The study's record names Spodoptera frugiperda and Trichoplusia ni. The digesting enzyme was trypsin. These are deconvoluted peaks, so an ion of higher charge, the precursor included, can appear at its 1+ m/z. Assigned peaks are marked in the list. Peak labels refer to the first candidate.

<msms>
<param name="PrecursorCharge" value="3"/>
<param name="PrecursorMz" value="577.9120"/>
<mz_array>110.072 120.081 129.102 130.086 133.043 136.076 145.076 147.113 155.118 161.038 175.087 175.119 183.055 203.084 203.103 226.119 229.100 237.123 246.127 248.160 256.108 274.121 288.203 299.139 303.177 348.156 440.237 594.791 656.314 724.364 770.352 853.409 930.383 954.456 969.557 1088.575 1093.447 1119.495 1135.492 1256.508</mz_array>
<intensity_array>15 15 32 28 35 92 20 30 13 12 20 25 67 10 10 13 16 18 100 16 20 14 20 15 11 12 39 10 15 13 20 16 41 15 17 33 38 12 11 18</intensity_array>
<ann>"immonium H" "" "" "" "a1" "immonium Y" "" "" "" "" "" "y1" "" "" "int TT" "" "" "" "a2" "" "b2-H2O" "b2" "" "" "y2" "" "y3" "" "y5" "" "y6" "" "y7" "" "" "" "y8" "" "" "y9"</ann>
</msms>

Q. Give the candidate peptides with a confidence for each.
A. C(cam)LTTYYC(cam)NTDHQR
Confidence in the match: confident

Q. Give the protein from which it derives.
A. hypoxia-inducible factor-proline dioxygenase (LOC118275365, A0A9R0DDZ4, Spodoptera frugiperda), residues 24 to 36; the same sequence is also encoded elsewhere (other genes: 1).